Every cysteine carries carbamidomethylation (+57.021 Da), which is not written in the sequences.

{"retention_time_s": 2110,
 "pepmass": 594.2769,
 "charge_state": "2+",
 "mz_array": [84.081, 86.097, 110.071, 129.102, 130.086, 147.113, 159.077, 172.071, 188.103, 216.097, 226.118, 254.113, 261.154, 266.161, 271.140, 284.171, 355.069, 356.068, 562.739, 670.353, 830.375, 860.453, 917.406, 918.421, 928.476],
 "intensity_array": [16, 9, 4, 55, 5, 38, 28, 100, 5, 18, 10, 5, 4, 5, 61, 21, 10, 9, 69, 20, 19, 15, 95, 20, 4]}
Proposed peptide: NGVSCGSIEHK
Assignment confidence: tentative
Also possible: NGVSCGSLEHK - tentative
The sequence fits with Ile and with Leu.
Identified fragments (top candidate): y1 = 147.113 | y2 = 284.171 | y6 = 670.353 | y7 = 830.375 | y8 = 917.406 | b2 = 172.071 | b3 = 271.140 | y1-H2O = 129.102 | y1-NH3 = 130.086 | y2-H2O = 266.161 | b3-NH3 = 254.113 | immonium K-NH3 = 84.081 | immonium L/I = 86.097 | immonium H = 110.071

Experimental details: Organism: Pseudomonas putida KT2440. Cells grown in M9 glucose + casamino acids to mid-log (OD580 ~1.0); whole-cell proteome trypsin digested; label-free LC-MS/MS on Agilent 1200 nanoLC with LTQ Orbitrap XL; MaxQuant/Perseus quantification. Sample details: strain: PaW85 (KT2440 isogenic); material: whole cells; genotype: wild type; medium: M9 glucose + casamino acids; time: mid-log phase. For digestion, trypsin was used. Note that the instrument was LTQ Orbitrap XL.